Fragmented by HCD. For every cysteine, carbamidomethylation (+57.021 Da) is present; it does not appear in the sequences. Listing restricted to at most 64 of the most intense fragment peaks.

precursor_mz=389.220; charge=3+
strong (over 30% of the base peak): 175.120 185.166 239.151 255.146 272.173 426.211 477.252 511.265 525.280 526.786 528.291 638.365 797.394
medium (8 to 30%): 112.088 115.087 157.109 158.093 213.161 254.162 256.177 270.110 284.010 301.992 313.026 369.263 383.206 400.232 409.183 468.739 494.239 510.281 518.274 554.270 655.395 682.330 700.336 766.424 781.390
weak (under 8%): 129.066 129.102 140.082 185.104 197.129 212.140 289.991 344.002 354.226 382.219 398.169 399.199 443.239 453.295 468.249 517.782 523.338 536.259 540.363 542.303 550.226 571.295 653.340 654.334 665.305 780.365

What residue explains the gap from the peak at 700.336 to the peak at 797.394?
Spacing 97.058 -> proline (P), residue mass 97.053.

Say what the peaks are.
* 112.09 = R-NH3 immonium
* 157.11 = y1-H2O
* 158.09 = y1-NH3
* 175.12 = y1
* 185.17 = a2
* 213.16 = b2
* 254.16 = y2-H2O
* 255.15 = y2-NH3
* 256.18 = int VR
* 270.11 = int PGD
* 272.17 = y2
* 369.26 = b3
* 382.22 = y3-H2O
* 383.21 = y3-NH3
* 398.17 = int PGDQ
* 399.20 = y7^2+
* 400.23 = y3
* 426.21 = int RPGD
* 468.25 = y8-H2O^2+
* 468.74 = y8-NH3^2+
* 477.25 = y8^2+
* 510.28 = y4-H2O
* 511.27 = y4-NH3
* 517.78 = y9-H2O^2+
* 518.27 = y9-NH3^2+
* 523.34 = b5
* 526.79 = y9^2+
* 528.29 = y4
* 638.37 = b6
* 682.33 = y6-H2O
* 700.34 = y6
* 766.42 = b7
* 780.37 = y7-NH3
* 797.39 = y7

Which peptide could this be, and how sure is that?
LVRPGDQQPR
Probability: 99%

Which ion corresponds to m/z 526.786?
m/z 526.786: y9^2+, the last 9 residues (VRPGDQQPR), charge 2+.

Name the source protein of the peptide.
Twinkle mtDNA helicase (TWNK, Q96RR1), residues 332 to 341.

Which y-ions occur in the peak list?
y1, y2, y3, y4, y6, y7, y8 and y9.